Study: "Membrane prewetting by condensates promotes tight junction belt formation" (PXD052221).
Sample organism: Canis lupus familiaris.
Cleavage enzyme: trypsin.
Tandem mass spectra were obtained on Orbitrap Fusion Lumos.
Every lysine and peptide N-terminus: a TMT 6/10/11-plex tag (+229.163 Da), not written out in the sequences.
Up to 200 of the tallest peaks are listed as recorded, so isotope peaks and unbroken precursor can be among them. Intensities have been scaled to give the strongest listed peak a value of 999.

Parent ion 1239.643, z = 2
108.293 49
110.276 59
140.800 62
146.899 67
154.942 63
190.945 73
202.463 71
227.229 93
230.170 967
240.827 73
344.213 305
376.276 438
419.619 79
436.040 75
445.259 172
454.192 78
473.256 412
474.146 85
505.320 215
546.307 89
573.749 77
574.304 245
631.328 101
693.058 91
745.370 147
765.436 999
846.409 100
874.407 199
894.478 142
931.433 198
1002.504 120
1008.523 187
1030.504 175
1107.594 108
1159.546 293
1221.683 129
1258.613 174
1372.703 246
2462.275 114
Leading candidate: NETGGGEGVEVLVNEPYEK - firm, 99%
Modifications: only the fixed ones; Formula: C102[13C]8H174N24[15N]2O38; Cleavages seen: 16 of 18; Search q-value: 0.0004; Precursor neutral mass: 2477.271 Da; Residues the ladder does not order: P16-Y17
Ion assignments: y4 at 765.436, intact tag at 230.170, y1 at 376.276, b2 at 473.256, b1 at 344.213, b10 at 1159.546, b3 at 574.304, y2 at 505.320, b7 at 874.407, b8 at 931.433, y6 at 1008.523, b9 at 1030.504, b11 at 1258.613, a2 at 445.259, b6 at 745.370, y5 at 894.478, a9 at 1002.504, y7 at 1107.594, b4 at 631.328, a3 at 546.307